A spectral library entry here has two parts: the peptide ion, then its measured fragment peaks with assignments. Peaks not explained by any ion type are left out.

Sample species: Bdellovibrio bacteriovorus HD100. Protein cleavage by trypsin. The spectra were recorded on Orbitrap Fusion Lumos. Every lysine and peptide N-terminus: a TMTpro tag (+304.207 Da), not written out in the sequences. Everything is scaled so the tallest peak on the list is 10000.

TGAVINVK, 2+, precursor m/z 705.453
305.214   6624 <tag ion>
406.262   3951 <b1>
451.320   8650 <y1>
463.285   2248 <b2>
534.321   7350 <b3>
550.389   2750 <y2>
605.394   1926 <a4>
633.391   10000 <b4>
664.433   6752 <y3>
696.940   1685 <precursor-NH3++>
746.474   8748 <b5>
777.517   6535 <y4>
860.517   8739 <b6>
876.586   2053 <y5>
959.584   5881 <b7>
1004.645   3341 <y7>
Confidence: 0.99

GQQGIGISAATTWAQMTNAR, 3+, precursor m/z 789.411
159.091   2113 <Imm-W>
228.133   337 <int(GIG)>
230.112   302 <int(SAA)>
240.133   761 <int(GIS-H2O)>
246.155   653 <y2>
258.144   598 <int(GIS)>
288.133   391 <y5-NH3++>
360.199   1210 <y3>
362.235   580 <b1>
443.237   315 <y4-H2O>
461.245   1839 <y4>
490.293   2239 <b2>
592.285   2083 <y5>
618.351   2774 <b3>
658.342   612 <b4-NH3>
675.373   9758 <b4>
703.319   540 <y6-NH3>
720.343   3298 <y6>
791.380   5857 <y7>
828.451   334 <b6-NH3>
845.478   10000 <b6>
930.569   490 <a7>
958.562   2016 <b7>
977.459   5249 <y8>
1027.582   361 <b8-H2O>
1045.593   813 <b8>
1061.490   183 <y9-NH3>
1078.507   3142 <y9>
1098.621   378 <b9-H2O>
1116.630   620 <b9>
1179.554   3451 <y10>
1187.663   781 <b10>
1232.580   341 <y11-H2O>
1233.588   497 <y11-H2O M+1>
1250.590   2243 <y11>
1288.714   322 <b11>
1321.626   1071 <y12>
1371.753   266 <b12-H2O>
1372.744   300 <b12-NH3>
1390.647   358 <y13-H2O>
1391.646   402 <y13-H2O M+1>
1408.660   1754 <y13>
1409.660   1867 <y13 M+1>
1521.739   159 <y14>
1560.762   129 <y15-H2O>
1561.757   233 <y15-H2O M+1>
1578.765   367 <y15>
1579.773   656 <y15 M+1>
Confidence: 0.99

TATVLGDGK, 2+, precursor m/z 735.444
305.213   6624 <tag ion>
378.268   2011 <a1>
406.262   6923 <b1>
451.319   10000 <y1>
477.298   2443 <b2>
508.341   8201 <y2>
578.347   4496 <b3>
623.368   1382 <y3>
649.415   1600 <a4>
659.405   1761 <b4-H2O>
677.416   5284 <b4>
680.389   5863 <y4>
726.440   3563 <precursor-H2O++>
726.929   3170 <precursor-NH3++>
790.500   4873 <b5>
793.472   4395 <y5>
892.545   1783 <y6>
962.544   4889 <b7>
993.587   1112 <y7>
1019.566   3772 <b8>
1064.623   4555 <y8>
Confidence: 0.99